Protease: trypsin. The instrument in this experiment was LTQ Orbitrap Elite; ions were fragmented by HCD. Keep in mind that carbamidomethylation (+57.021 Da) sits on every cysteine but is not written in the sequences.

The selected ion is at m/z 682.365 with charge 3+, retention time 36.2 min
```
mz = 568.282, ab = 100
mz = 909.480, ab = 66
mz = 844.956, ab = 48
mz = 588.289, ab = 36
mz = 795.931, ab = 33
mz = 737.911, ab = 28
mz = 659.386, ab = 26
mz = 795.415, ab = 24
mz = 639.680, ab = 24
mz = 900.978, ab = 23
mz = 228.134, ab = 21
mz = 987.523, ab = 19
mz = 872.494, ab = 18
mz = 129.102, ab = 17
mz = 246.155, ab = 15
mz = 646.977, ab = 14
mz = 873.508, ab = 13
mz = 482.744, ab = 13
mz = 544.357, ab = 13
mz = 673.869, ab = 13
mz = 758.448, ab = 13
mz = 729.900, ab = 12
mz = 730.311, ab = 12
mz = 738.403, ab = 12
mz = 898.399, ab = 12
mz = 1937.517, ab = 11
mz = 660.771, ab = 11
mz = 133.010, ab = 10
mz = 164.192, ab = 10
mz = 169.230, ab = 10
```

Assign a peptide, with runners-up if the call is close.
{"AGVEVDERGFINVDKQLR": "99%"}

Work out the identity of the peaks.
b3 228.13
y4 544.36
y16^3+ 639.68
y5 659.39
y12^2+ 737.91
y6 758.45
y13^2+ 795.42
y14^2+ 844.96
y7 872.49
y15^2+ 909.48
y17^2+ 987.52